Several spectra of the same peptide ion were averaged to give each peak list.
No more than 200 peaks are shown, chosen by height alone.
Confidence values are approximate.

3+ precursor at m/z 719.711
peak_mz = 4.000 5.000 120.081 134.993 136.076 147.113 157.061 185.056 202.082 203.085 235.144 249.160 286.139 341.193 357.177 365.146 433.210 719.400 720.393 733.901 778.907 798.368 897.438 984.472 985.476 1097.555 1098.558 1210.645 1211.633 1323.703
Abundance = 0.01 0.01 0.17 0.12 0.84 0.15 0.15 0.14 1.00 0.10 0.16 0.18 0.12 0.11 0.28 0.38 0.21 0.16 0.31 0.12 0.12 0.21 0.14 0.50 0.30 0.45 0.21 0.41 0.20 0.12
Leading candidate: SNYIDVAAIILSVNDVEHGK, 0.99
Mods: none | Cleavages seen: 10 of 19 | Residues whose order the peaks leave open: S1-N2, I4-A8, N14-E17, H18-G19
Marked peaks: Imm-Y at 136.076; y1 at 147.113; b2-NH3 at 185.056; b2 at 202.082; b2 13C at 203.085; DVA internal at 286.139; y3 at 341.193; DVAA internal at 357.177; b3 at 365.146; y7 at 798.368; y8 at 897.438; y9 at 984.472; y9 13C at 985.476; y10 at 1097.555; y10 13C at 1098.558; y11 at 1210.645; y11 13C at 1211.633; y12 at 1323.703

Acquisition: Biological source: Escherichia coli. Fragmentation type: HCD.